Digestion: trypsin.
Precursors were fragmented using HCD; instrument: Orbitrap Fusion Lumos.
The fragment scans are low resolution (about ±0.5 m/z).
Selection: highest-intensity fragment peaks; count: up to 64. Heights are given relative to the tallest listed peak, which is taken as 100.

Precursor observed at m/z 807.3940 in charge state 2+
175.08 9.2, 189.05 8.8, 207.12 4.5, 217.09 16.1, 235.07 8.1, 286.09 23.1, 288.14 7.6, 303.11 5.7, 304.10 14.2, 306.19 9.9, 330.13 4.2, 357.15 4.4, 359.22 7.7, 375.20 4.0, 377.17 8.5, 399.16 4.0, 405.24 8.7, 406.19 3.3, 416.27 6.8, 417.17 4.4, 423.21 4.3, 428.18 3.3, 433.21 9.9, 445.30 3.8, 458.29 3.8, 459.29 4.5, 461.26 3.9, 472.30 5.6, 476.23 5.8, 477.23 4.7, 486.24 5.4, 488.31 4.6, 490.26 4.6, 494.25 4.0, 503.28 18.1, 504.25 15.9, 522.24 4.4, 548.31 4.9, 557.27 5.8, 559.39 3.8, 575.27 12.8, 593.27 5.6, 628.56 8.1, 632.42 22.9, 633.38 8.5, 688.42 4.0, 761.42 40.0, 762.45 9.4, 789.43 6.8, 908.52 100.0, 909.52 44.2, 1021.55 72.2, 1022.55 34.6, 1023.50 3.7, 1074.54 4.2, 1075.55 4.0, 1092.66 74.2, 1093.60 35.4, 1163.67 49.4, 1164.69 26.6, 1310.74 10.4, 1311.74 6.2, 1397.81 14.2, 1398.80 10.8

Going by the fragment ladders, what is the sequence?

From precursor m/z 807.3940 and charge 2+, the neutral mass comes to 1612.773 Da.

Stepping through the y ions from the C-terminus, beginning from water plus a proton (19.018):
y1 175.08: +156.06 = R
y2 303.11: +128.03 = K/Q
y3 416.27: +113.16 = L/I
y4 503.28: +87.01 = S
y5 632.42: +129.14 = E
y6 761.42: +129.00 = E
y7 908.52: +147.10 = F
y8 1021.55: +113.03 = L/I
y9 1092.66: +71.11 = A
y10 1163.67: +71.01 = A
y11 1310.74: +147.07 = F
y12 1397.81: +87.07 = S
Subtract the last y ion from the whole peptide (MH+): 215.97 = a gap that could be C + L/I, or D + T, or E + S

Here is the b series, read from the N-terminus and starting from a proton (1.007):
b2 217.09: +216.08 = a gap that could be C + L/I, or D + T, or E + S
b3 304.10: +87.01 = S
b5 522.24: +218.14 = a gap that could be A + F, or A + M(+15.99), or C + D, or M + S
b6 593.27: +71.03 = A

The steps fix <gap 216.08>SFAALFEESL(K/Q)R, where a mass stands for residues that they leave open. I and L are not distinguished.

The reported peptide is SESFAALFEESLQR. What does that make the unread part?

216.08 Da is SE, whose residues add up to 216.075.
Whole peptide: calculated 1612.773 Da, measured 1612.773.

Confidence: confident, 99%
Peak identities: 175.08 = y1 | 189.05 = a2 | 217.09 = b2 | 286.09 = b3-H2O | 303.11 = y2 | 304.10 = b3 | 416.27 = y3 | 423.21 = a4 | 433.21 = b4-H2O | 486.24 = y4-NH3 | 494.25 = a5 | 503.28 = y4 | 522.24 = b5 | 575.27 = b6-H2O | 593.27 = b6 | 632.42 = y5 | 633.38 = y5 isotope | 688.42 = b7-H2O | 761.42 = y6 | 762.45 = y6 isotope | 908.52 = y7 | 909.52 = y7 isotope | 1021.55 = y8 | 1022.55 = y8 isotope | 1074.54 = y9-H2O | 1092.66 = y9 | 1093.60 = y9 isotope | 1163.67 = y10 | 1164.69 = y10 isotope | 1310.74 = y11 | 1397.81 = y12 | 1398.80 = y12 isotope